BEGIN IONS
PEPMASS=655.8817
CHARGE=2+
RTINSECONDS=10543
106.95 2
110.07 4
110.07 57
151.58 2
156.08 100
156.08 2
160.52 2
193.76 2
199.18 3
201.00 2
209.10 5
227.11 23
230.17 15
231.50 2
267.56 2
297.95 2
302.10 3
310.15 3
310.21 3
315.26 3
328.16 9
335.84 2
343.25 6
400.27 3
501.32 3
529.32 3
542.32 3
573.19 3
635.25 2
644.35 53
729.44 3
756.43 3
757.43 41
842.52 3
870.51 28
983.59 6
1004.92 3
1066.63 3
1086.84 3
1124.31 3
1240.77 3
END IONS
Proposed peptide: [TMT6plex]-IGEDILITAH
Assignment confidence: confident, 99%
Molecular formula: C56[13C]4H100N13[15N]O18
Explained intensity: 87%
Bond coverage: 9 of 9
Protein: Acyl-coenzyme A thioesterase 13 (G1T641)
Residues: 351-360
Observed mass: 1309.749 Da
Specificity: one end was not made by the enzyme
Order not fixed by the main ion series: none
Peak identities: 156.08: y1, 227.11: y2, 328.16: y3, 343.25: b1, 400.27: b2, 529.32: b3, 644.35: b4, 757.43: b5, 870.51: b6, 983.59: b7, 209.10: y2-H2O, 310.15: y3-H2O, 1066.63: b8-H2O, 315.26: a1, 501.32: a3, 729.44: a5, 842.52: a6, 302.10: internal-GED, 110.07: H immonium, 230.17: cleaved tag

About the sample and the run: Species of origin: Oryctolagus cuniculus. Recorded for this sample: strain: New Zealand White; material: left ventricular myocardium; tmt channels: daunorubicin-treated and saline control, 3 animals each. Digestion was done with trypsin. Spectra were recorded on Q Exactive using HCD fragmentation.